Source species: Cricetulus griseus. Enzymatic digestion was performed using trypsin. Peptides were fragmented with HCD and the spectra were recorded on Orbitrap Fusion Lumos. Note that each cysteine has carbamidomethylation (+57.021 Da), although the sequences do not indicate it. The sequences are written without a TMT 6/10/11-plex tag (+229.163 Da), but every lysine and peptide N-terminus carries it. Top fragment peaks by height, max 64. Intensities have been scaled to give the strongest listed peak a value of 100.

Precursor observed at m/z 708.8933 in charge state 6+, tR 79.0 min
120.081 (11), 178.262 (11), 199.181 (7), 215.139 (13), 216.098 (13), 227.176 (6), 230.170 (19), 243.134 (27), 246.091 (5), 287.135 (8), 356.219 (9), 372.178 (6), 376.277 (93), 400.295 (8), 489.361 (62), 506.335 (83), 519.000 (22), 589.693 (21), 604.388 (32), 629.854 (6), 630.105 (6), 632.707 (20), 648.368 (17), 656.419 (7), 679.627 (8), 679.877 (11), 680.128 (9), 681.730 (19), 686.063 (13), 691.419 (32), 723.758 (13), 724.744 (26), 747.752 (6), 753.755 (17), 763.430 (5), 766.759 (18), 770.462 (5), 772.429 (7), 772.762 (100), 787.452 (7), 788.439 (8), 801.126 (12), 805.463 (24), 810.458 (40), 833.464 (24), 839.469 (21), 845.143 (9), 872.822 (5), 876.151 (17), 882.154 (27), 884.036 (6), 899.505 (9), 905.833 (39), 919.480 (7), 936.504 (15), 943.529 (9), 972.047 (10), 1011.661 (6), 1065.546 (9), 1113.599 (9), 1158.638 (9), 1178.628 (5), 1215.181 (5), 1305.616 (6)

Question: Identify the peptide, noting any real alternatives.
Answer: IVKPN[Deamidated]GEKPDEFESGISQALLELEMNSDLK - confident

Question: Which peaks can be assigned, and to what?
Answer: 120.081: immonium F, 199.181: int(LL-CO), 215.139: int(LE-CO), 216.098: int(SQ), 227.176: int(LL), 230.170: whole tag, 243.134: int(LE), 246.091: int(MN), 287.135: int(SQA), 356.219: int(LLE), 372.178: int(ELE), 376.277: y1, 400.295: b3++, 489.361: y2, 506.335: b5++, 519.000: b8+++, 589.693: b10+++, 604.388: y3, 632.707: b11+++, 681.730: b12+++, 691.419: y4, 724.744: b13+++, 753.755: b14+++, 772.762: b15+++, 787.452: y5-H2O, 788.439: y5-NH3, 805.463: y5, 810.458: b16+++, 839.469: b17+++, 882.154: b18+++, 884.036: b10++, 905.833: b19+++, 919.480: y6-NH3, 936.504: y6, 943.529: b20+++, 1011.661: b5, 1065.546: y7, 1158.638: b15++, 1178.628: y8, 1215.181: b16++